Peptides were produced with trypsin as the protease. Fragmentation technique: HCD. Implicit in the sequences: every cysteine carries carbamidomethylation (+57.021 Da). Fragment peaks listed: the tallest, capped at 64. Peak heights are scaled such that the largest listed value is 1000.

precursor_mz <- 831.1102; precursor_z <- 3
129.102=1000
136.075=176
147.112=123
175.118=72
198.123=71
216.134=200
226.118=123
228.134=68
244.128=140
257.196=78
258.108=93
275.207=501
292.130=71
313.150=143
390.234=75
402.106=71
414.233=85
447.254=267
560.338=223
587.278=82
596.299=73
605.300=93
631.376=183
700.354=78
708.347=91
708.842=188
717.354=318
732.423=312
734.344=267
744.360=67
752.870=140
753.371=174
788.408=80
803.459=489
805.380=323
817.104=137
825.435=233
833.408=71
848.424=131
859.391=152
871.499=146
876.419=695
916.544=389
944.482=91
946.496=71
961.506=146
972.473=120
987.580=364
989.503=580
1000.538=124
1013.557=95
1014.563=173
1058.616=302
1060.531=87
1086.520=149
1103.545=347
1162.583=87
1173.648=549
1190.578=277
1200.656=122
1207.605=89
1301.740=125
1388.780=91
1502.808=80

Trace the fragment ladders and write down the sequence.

The 3+ precursor at m/z 831.1102 corresponds to a neutral mass of 2490.309 Da.

With water plus a proton (19.018) as the starting point, the y ladder from the C-terminus reads:
y1 147.112: +128.094 = K
y2 275.207: +128.095 = K
y3 390.234: +115.027 = D
y4 447.254: +57.020 = G
y5 560.338: +113.084 = L/I
y6 631.376: +71.038 = A
y7 732.423: +101.047 = T
y8 803.459: +71.036 = A
y9 916.544: +113.085 = L/I
y10 987.580: +71.036 = A
y11 1058.616: +71.036 = A
y12 1173.648: +115.032 = D
y13 1301.740: +128.092 = K
y14 1388.780: +87.040 = S
y15 1502.808: +114.028 = N
From the last y ion up to MH+: 988.51 = a stretch of undetermined residues

The b ions, taken from the N-terminus, build up from a proton (1.007):
b? 605.300: +604.293 = a stretch of undetermined residues
b? 734.344: +129.044 = E
b? 805.380: +71.036 = A
b? 876.419: +71.039 = A
b? 989.503: +113.084 = L/I
b? 1103.545: +114.042 = N
b? 1190.578: +87.033 = S

The steps fix <gap 604.293>EAALNSKDAALATALGDKK, where a mass stands for residues that they leave open. Each L may be isoleucine.

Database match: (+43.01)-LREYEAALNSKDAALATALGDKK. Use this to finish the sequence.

- (+43.01)-LREY: calculated 604.297, observed 604.293
Whole peptide: calculated 2490.308 Da, measured 2490.309.

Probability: 99%
Interpreted peaks: y(1) 147.112, y(2) 275.207, y(3) 390.234, y(4) 447.254, y(5) 560.338, y(6) 631.376, y(7) 732.423, y(8) 803.459, y(9) 916.544, y(10) 987.580, y(11) 1058.616, y(12) 1173.648, y(13) 1301.740, y(14) 1388.780, y(15) 1502.808, b(4) 605.300, b(5) 734.344, b(6) 805.380, b(7) 876.419, b(8) 989.503, b(9) 1103.545, b(10) 1190.578, b(12)^2+ 717.354, b(13)^2+ 752.870, y(2)-H2O 257.196, b(7)-NH3 859.391, b(8)-NH3 972.473, b(9)-NH3 1086.520, b(10)-NH3^2+ 587.278, b(12)-H2O^2+ 708.347, b(12)-NH3^2+ 708.842, b(13)-NH3^2+ 744.360, a(1) 129.102, a(7) 848.424, a(8) 961.506, a(10) 1162.583, prec-NH3^3+ 825.435, internal-SK-H2O 198.123, internal-SK 216.134, internal-LN 228.134, internal-KD 244.128, internal-DAA 258.108, internal-LGDK 414.233, immonium Y 136.075, b(13)^2+ isotope 753.371